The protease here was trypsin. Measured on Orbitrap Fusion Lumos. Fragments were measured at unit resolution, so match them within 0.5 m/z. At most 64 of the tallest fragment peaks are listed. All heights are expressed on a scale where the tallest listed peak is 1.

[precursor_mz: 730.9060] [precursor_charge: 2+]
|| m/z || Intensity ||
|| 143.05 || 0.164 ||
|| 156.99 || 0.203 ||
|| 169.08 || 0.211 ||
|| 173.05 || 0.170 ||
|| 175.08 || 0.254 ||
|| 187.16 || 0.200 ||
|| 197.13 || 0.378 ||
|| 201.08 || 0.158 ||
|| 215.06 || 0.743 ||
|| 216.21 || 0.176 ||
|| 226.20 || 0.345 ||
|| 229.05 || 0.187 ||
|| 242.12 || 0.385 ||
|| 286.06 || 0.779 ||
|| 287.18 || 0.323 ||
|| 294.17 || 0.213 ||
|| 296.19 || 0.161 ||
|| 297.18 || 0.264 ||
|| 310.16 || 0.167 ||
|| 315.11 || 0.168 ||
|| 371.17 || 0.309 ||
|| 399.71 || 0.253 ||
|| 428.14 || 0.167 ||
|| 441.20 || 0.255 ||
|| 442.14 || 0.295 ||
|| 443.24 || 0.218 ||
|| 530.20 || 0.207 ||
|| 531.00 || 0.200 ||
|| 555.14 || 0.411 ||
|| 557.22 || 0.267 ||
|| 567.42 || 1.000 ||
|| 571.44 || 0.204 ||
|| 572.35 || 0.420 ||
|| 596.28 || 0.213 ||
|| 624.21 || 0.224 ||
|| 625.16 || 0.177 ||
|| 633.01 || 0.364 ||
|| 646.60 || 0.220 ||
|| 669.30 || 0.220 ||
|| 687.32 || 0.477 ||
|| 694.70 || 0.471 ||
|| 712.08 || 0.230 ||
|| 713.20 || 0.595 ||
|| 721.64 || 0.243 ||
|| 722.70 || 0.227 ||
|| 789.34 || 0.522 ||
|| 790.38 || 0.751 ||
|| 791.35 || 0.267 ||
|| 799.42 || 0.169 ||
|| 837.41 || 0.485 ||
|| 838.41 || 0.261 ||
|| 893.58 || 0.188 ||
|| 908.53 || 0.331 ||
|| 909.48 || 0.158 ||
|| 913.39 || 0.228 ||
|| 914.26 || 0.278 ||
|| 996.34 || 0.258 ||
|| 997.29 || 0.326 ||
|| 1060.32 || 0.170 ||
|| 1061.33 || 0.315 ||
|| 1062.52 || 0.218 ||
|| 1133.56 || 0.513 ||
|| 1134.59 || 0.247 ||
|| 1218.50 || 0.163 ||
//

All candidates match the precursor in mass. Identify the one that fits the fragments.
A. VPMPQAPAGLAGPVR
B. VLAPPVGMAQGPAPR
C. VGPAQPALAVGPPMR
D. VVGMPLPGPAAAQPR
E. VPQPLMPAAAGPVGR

Answer: A

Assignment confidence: 99%
Peak assignments: y1-H2O (156.99), a2 (169.08), y1 (175.08), b2 (197.13), b3-H2O (310.16), y3 (371.17), y4 (428.14), y12²⁺ (567.42), a6 (596.28), b6 (624.21), y13²⁺ (633.01), y7 (669.30), y9 (837.41), y9 13C (838.41), y10 (908.53), y10 13C (909.48), y12 (1133.56), y12 13C (1134.59)